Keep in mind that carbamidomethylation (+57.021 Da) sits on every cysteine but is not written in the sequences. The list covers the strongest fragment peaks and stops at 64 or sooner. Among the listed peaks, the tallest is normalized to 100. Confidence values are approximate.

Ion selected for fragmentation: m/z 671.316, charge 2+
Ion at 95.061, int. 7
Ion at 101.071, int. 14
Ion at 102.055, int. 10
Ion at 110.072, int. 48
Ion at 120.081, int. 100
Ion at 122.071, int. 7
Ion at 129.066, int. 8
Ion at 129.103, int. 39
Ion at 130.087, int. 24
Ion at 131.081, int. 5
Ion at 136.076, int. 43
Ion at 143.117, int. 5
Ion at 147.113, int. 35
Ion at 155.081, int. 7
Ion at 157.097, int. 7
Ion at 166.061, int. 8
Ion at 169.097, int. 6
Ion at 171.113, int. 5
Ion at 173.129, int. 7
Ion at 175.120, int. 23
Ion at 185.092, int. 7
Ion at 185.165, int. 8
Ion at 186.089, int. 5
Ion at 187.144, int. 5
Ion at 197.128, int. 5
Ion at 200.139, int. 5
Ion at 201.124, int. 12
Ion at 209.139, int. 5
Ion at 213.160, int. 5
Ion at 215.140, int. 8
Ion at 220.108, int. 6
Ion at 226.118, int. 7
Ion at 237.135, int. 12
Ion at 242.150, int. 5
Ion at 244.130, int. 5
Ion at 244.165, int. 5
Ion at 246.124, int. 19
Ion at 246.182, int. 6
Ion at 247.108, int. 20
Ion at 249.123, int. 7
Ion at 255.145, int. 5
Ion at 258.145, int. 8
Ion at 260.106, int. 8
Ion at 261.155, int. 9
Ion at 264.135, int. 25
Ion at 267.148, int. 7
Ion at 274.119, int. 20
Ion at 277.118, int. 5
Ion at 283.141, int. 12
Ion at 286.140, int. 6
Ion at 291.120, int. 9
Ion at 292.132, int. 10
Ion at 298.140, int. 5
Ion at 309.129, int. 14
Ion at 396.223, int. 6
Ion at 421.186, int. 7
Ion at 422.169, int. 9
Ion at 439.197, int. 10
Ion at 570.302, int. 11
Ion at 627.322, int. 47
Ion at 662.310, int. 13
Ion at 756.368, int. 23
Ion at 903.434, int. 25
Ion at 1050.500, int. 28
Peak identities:
175.120  y(1)
570.302  y(6)
627.322  y(7)
756.368  y(8)
903.434  y(9)
1050.500  y(10)
292.132  b(2)
439.197  b(3)
255.145  y(2)-NH3
274.119  b(2)-H2O
421.186  b(3)-H2O
422.169  b(3)-NH3
101.071  a(1)
264.135  a(2)
662.310  parent-H2O 2+
155.081  int(GP)
157.097  int(PS-CO)
185.092  int(PS)
249.123  int(FE-CO)
277.118  int(FE)
102.055  immonium E
120.081  immonium F
136.076  immonium Y
First choice: QYFFEGPSGGPR
P(correct): 0.99
Share of listed intensity explained: 51%
Backbone bonds with an ion: 6 of 11
Protein match: CXXC-type zinc finger protein 1 (cfp-1, Q9XUE7)
Position in protein: 200-211
Species: Caenorhabditis elegans
Stretches of unproven order: Q1-Y2, P7-P11

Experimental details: Species in the dataset: Caenorhabditis elegans and Homo sapiens. Proteolysis: trypsin. Acquisition details: instrument Q Exactive HF, fragmentation HCD.